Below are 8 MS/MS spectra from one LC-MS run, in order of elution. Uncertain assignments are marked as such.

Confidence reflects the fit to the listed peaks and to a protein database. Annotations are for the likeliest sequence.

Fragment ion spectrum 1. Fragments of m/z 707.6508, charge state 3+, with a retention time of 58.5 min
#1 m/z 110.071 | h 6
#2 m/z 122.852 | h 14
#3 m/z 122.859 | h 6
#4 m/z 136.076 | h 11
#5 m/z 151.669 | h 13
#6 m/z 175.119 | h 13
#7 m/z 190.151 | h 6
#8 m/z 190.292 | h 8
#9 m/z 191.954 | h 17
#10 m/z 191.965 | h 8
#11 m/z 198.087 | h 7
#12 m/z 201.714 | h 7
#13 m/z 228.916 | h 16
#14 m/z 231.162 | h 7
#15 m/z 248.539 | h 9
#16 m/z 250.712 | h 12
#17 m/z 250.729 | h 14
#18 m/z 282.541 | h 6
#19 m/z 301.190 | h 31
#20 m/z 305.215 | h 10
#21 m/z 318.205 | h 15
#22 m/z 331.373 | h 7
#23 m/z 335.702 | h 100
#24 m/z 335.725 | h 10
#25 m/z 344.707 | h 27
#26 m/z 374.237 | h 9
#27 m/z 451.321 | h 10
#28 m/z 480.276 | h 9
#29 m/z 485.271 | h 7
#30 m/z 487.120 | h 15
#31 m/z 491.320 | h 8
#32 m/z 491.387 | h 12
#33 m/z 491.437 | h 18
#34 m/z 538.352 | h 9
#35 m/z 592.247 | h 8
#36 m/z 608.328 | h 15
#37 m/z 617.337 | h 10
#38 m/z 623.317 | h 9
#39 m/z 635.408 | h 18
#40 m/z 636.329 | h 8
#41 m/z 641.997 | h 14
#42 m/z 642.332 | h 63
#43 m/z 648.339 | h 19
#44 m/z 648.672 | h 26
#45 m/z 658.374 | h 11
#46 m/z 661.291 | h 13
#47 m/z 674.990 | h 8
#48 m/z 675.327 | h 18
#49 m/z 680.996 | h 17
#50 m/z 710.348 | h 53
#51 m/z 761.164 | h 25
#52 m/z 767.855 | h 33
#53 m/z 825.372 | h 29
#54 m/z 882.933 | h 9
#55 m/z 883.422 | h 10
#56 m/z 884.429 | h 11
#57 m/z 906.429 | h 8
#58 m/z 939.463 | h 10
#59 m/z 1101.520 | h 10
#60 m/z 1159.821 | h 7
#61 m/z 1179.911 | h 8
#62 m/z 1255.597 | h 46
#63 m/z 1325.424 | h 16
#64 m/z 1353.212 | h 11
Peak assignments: {"175.119": "y1", "623.317": "y5", "710.348": "y6", "825.372": "y7", "1101.520": "y9", "1255.597": "y11", "231.162": "b1^2", "592.247": "b7^2", "301.190": "b3-H3PO4^2", "674.990": "precursor-H3PO4^3", "136.076": "immonium Y", "305.215": "tag ion", "675.327": "precursor-H3PO4^3 iso1"}
Best candidate: (+304.21)-RAS(+79.97)S(+79.97)PGYIDSPTYSR (95%)
Molecular formula: C79[13C]7H136N22[15N]2O34P2; Matched intensity: 25%; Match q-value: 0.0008; Residues whose order the peaks leave open: A2-S4, P5-G6, P11-S14

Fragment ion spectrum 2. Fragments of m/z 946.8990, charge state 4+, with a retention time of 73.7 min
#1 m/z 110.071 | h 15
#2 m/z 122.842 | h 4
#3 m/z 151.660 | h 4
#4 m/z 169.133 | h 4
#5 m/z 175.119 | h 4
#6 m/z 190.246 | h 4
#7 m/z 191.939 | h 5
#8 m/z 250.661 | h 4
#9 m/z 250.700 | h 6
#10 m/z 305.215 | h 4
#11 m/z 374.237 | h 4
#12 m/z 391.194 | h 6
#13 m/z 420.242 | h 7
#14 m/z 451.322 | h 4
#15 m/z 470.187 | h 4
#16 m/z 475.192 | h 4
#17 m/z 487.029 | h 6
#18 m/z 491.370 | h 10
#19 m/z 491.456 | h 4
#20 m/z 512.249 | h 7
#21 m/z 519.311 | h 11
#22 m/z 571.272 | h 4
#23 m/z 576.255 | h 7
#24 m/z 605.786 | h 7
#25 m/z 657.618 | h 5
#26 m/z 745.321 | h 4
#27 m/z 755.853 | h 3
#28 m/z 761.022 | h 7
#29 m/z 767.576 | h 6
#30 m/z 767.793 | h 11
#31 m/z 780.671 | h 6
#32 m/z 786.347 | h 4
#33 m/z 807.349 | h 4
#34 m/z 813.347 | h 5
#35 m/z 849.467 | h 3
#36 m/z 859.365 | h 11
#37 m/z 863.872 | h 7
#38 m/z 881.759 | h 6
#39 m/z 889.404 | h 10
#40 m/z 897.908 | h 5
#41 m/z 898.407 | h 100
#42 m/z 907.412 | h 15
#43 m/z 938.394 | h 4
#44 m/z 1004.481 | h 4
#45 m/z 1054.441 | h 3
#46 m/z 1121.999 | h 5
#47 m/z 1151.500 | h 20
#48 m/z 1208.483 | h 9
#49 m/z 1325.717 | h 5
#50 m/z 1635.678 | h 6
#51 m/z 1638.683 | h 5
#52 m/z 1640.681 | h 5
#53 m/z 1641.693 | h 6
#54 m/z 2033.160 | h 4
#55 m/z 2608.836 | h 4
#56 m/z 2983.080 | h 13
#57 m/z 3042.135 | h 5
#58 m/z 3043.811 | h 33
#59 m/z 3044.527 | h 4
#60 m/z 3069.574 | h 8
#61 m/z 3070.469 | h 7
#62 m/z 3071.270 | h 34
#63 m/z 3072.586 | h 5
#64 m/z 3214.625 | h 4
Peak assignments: {"512.249": "y5", "1054.441": "y9", "1151.500": "y10", "576.255": "y10^2", "420.242": "b1", "519.311": "b2", "1004.481": "b6", "571.272": "b7^2", "786.347": "y7-H2O", "605.786": "b8-H3PO4^2", "863.872": "b12-H3PO4^2", "470.187": "int PEAGD", "110.071": "immonium H", "305.215": "tag ion"}
Best candidate: (+304.21)-DVPC(+57.02)NNHS(+79.97)PTT(+79.97)HPEAGDGSPVPSYEYHGDAL (40%) or (+304.21)-DVPC(+57.02)NNHS(+79.97)PT(+79.97)THPEAGDGSPVPSYEYHGDAL (35%) or (+304.21)-DVPC(+57.02)NNHS(+79.97)PTTHPEAGDGS(+79.97)PVPSYEYHGDAL (15%)
These differ only in where the modification sits.

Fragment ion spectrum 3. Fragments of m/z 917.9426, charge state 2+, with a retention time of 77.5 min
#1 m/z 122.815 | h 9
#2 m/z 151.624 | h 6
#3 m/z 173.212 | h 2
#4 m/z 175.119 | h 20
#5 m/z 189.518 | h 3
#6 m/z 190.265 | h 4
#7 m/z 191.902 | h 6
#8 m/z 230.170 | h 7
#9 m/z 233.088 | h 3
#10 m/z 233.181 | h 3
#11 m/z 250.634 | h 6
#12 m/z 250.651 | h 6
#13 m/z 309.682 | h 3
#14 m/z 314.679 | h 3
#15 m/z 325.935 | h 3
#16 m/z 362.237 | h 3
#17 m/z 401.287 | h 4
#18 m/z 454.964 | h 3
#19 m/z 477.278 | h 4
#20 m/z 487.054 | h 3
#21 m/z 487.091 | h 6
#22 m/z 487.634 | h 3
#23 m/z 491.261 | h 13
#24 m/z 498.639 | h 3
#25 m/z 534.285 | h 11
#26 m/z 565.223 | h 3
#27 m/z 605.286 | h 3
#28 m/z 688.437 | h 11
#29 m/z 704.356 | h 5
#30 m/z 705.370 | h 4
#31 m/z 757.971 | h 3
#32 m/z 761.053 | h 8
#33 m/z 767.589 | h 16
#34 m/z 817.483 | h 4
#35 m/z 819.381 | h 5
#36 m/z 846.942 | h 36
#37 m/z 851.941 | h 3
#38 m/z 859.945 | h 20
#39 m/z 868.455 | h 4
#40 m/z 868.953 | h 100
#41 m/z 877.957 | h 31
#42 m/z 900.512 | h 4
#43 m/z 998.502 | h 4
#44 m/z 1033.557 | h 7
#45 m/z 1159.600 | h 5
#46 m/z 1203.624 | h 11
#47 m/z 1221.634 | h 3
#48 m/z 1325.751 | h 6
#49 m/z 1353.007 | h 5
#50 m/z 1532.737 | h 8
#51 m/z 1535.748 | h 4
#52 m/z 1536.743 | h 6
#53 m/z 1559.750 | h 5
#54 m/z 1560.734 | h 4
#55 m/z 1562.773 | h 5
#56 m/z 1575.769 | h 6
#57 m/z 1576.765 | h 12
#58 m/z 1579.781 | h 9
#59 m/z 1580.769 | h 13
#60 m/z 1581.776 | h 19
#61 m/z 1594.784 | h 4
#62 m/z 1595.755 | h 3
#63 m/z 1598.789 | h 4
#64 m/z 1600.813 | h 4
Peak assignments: {"175.119": "y1", "401.287": "y3", "688.437": "y6", "817.483": "y7", "1033.557": "y9", "362.237": "b1", "534.285": "b3", "900.512": "y8-H2O", "1203.624": "y11-H3PO4", "704.356": "b5-H3PO4", "819.381": "b6-H3PO4", "1562.773": "b13-H3PO4", "868.953": "precursor-H3PO4^2"}
Best candidate: (+304.21)-GGDTS(+79.97)DTESSIIIR (75%) or (+304.21)-GGDT(+79.97)SDTESSIIIR (15%) or (+304.21)-GGDTSDT(+79.97)ESSIIIR (5%)
These differ only in where the modification sits.

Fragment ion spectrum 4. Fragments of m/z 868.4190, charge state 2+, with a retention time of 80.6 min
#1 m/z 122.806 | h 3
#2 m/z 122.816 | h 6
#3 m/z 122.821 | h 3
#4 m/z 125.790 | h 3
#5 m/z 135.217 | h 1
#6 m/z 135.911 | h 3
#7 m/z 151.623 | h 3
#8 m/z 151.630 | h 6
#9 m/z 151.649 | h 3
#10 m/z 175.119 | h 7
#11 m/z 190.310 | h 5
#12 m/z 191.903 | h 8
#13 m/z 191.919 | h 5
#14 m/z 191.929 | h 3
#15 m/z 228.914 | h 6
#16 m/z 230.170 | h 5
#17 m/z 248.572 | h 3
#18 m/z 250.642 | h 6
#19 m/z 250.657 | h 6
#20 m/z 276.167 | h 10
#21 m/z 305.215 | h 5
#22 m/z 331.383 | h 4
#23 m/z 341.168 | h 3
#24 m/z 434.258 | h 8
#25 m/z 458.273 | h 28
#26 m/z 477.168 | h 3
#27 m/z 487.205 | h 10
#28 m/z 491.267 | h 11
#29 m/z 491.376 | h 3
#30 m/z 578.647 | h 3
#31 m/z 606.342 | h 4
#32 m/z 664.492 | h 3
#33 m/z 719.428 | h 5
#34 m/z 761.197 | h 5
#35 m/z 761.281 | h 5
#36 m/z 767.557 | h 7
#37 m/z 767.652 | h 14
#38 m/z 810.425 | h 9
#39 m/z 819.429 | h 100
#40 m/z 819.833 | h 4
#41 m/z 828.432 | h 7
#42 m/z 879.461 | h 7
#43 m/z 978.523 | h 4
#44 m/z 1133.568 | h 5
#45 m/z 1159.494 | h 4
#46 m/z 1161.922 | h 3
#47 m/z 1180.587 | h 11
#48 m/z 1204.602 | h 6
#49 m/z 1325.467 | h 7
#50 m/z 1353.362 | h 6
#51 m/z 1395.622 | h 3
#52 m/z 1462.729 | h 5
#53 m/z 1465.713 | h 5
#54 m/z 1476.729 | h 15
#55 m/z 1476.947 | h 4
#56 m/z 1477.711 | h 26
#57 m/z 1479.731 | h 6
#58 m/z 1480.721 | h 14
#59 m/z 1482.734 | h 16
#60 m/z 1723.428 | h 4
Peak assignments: {"175.119": "y1", "276.167": "y2", "434.258": "b1", "606.342": "b3", "719.428": "b4", "879.461": "b5", "978.523": "b6", "1180.587": "b8", "458.273": "y4-H3PO4", "1133.568": "y10-H3PO4", "1204.602": "y11-H3PO4", "819.429": "precursor-H3PO4^2", "305.215": "tag ion"}
Best candidate: (+304.21)-EATLC(+57.02)VSDLS(+79.97)TR (95%)
Molecular formula: C62[13C]7H120N17[15N]2O28PS; Matched intensity: 41%; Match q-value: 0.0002; Residues whose order the peaks leave open: A2-T3, S7-D8, L9-S10

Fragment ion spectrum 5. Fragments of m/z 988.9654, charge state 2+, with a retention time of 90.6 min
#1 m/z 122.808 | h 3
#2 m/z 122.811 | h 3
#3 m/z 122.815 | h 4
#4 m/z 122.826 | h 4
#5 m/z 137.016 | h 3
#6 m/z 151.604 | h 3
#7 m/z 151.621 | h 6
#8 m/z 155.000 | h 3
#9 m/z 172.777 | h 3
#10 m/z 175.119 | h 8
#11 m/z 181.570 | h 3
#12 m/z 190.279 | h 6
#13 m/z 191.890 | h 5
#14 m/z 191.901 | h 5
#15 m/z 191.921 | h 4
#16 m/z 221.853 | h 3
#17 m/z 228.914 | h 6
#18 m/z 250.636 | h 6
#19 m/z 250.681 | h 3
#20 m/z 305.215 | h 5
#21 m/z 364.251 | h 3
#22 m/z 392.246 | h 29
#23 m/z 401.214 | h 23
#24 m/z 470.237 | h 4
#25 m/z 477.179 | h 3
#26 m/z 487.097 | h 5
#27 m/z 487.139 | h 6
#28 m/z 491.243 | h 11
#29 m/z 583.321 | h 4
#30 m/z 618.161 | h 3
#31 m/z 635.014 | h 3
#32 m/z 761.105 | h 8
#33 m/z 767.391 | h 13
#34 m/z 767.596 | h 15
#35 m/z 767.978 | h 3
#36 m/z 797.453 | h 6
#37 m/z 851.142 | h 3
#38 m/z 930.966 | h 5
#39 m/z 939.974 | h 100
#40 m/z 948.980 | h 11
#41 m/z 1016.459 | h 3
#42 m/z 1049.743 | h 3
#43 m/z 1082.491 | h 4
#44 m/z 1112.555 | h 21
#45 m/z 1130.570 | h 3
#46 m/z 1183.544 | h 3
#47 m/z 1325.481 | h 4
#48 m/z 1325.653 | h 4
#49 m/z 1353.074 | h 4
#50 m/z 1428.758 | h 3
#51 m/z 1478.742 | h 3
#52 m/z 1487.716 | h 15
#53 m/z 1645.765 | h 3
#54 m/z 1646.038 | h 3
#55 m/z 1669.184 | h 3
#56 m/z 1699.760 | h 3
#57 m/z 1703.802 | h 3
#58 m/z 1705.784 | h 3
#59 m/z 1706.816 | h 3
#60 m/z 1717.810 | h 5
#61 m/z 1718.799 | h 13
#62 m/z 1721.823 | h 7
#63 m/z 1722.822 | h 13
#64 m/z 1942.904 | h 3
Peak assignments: {"175.119": "y1", "401.214": "y3", "392.246": "b1", "767.391": "b4", "1082.491": "b7", "1183.544": "b8", "470.237": "y4-H3PO4", "583.321": "y5-H3PO4", "797.453": "y7-H3PO4", "1112.555": "y10-H3PO4", "1478.742": "b11-H3PO4", "364.251": "a1", "939.974": "precursor-H3PO4^2", "305.215": "tag ion"}
Best candidate: (+304.21)-SPYDGEETLLS(+79.97)PER (99%)
Molecular formula: C76[13C]7H131N18[15N]2O33P; Matched intensity: 48%; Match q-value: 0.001; Residues whose order the peaks leave open: P2-D4, G5-E7, L9-S11, P12-E13

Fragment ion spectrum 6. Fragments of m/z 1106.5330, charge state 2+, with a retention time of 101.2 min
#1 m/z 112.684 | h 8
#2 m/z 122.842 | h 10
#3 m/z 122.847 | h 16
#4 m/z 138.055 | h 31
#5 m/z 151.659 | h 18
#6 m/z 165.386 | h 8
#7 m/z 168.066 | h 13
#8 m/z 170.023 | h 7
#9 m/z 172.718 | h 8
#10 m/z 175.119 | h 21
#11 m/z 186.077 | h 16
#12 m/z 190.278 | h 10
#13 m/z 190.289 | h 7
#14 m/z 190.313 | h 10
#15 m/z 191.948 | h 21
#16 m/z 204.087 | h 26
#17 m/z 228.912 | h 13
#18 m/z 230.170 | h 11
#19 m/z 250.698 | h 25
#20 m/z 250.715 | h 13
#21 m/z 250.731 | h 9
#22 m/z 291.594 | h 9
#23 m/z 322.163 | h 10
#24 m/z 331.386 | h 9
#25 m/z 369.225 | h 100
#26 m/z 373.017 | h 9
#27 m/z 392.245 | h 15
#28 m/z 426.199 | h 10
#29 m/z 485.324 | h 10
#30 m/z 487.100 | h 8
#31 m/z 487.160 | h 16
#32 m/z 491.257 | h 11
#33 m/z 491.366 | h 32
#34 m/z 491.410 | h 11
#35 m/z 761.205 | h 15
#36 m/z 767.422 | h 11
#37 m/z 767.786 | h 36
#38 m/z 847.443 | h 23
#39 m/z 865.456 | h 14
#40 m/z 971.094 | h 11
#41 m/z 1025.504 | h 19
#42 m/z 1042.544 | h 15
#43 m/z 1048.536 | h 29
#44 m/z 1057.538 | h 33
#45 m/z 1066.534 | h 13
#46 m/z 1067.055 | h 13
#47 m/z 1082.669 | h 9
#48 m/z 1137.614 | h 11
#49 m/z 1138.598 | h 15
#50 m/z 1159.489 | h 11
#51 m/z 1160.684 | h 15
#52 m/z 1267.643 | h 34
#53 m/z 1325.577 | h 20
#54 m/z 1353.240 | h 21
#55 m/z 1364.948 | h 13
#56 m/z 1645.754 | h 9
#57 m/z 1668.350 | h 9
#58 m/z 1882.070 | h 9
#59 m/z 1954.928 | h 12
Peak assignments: {"175.119": "y1", "369.225": "y3", "392.245": "b1", "767.422": "b4", "1025.504": "b6", "1138.598": "b7", "1267.643": "b8", "847.443": "y8-H3PO4", "1057.538": "precursor-H3PO4^2"}
Best candidate: (+304.21)-SFEVEEIEPPNST(+79.97)PPR (75%) or (+304.21)-SFEVEEIEPPNS(+79.97)TPPR (15%)
These differ only in where the modification sits.

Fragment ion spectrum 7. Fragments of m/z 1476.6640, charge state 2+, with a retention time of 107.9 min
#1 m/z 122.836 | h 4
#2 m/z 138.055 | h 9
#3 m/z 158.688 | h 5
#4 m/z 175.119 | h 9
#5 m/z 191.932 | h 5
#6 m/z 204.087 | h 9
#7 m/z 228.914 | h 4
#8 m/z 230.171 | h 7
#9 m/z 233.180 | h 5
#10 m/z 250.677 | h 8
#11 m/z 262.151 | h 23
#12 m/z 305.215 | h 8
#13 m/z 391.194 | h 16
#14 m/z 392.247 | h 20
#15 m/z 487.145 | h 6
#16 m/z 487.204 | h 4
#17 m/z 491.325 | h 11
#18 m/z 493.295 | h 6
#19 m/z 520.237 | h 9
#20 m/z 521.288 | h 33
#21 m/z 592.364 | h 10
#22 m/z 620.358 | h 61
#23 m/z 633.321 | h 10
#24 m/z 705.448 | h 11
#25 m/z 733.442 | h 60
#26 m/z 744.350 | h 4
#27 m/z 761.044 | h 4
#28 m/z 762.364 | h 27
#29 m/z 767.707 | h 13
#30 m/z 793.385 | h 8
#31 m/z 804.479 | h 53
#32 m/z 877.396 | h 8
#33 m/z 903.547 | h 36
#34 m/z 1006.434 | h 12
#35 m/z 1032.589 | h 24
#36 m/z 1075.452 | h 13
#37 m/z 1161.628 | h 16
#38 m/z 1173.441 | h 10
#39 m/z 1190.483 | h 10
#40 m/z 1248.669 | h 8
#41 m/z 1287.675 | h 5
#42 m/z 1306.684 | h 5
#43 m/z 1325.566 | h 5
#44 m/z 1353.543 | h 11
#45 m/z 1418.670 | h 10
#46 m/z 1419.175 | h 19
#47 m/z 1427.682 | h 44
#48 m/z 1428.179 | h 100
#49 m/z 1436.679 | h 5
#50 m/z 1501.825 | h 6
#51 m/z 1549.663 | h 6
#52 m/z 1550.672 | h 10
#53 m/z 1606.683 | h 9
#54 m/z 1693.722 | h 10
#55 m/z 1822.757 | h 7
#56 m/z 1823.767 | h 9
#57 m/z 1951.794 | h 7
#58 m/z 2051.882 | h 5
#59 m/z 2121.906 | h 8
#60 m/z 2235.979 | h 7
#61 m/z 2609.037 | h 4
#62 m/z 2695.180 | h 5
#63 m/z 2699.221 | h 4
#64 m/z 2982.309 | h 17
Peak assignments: {"175.119": "y1", "262.151": "y2", "391.194": "y3", "520.237": "y4", "633.321": "y5", "762.364": "y6", "877.396": "y7", "1006.434": "y8", "1173.441": "y9", "392.247": "b1", "521.288": "b2", "620.358": "b3", "733.442": "b4", "804.479": "b5", "903.547": "b6", "1032.589": "b7", "1161.628": "b8", "1248.669": "b9", "744.350": "y6-H2O", "1075.452": "y9-H3PO4", "1190.483": "y10-H3PO4", "1353.543": "y11-H3PO4", "1549.663": "y13-H3PO4", "1606.683": "y14-H3PO4", "1693.722": "y15-H3PO4", "1822.757": "y16-H3PO4", "1951.794": "y17-H3PO4", "2121.906": "y19-H3PO4", "1287.675": "b10-H2O", "493.295": "a2", "592.364": "a3", "705.448": "a4", "1427.682": "precursor-H3PO4^2", "487.204": "int EDEL", "305.215": "tag ion", "1428.179": "precursor-H3PO4^2 iso1", "1550.672": "y13-H3PO4 iso1", "1823.767": "y16-H3PO4 iso1"}
Best candidate: (+304.21)-SEVIAVEESGPVYDS(+79.97)EDELEESR (99%)
Molecular formula: C115[13C]7H192N27[15N]2O53P; Matched intensity: 79%; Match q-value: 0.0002; Residues whose order the peaks leave open: G10-D14

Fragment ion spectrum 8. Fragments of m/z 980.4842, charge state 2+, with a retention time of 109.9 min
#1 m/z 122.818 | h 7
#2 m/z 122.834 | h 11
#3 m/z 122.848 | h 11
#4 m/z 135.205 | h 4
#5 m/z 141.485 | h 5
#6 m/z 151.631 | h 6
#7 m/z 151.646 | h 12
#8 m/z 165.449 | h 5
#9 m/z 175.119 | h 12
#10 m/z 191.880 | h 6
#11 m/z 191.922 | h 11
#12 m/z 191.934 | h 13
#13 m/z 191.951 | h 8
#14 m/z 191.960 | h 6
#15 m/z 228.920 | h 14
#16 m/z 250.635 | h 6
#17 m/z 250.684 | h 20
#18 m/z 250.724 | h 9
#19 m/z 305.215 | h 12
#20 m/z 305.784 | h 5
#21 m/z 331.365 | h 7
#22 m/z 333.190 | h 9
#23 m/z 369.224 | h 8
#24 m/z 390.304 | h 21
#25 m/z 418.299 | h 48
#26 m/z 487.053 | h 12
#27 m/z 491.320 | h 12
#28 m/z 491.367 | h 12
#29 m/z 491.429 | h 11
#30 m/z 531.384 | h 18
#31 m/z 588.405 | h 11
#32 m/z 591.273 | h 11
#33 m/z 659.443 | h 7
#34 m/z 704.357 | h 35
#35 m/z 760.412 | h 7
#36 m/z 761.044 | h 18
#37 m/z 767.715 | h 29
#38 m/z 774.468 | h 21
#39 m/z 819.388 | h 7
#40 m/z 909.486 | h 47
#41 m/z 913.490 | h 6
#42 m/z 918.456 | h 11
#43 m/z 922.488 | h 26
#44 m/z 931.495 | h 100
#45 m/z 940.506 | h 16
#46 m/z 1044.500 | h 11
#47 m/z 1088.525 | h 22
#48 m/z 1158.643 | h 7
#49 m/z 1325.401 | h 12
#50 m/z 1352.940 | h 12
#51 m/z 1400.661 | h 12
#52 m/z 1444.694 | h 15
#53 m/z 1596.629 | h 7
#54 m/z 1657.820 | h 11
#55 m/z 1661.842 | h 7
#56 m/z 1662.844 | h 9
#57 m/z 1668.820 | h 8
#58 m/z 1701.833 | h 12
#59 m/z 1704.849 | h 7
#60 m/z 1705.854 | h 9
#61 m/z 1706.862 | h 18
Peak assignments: {"175.119": "y1", "333.190": "y3", "591.273": "y5", "704.357": "y6", "819.388": "y7", "918.456": "y8", "418.299": "b1", "531.384": "b2", "588.405": "b3", "659.443": "b4", "774.468": "b5", "1088.525": "y10-H3PO4", "1444.694": "y14-H3PO4", "1158.643": "b9-H3PO4", "390.304": "a1", "931.495": "precursor-H3PO4^2", "305.215": "tag ion"}
Best candidate: (+304.21)-ILGADTS(+79.97)VDLEETGR (55%) or (+304.21)-ILGADT(+79.97)SVDLEETGR (45%)
These differ only in where the modification sits.

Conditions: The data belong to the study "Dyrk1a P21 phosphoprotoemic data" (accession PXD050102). Taxon: Mus musculus. Whole brains snap-frozen, trypsin-digested, fractionated by solid-phase extraction; phosphopeptides enriched by site-specific antibody immunoaffinity (protein A beads); LC-MS/MS on Orbitrap Fusion. Digestion of the proteins employed trypsin. Note that the data were acquired on Orbitrap Fusion with HCD fragmentation.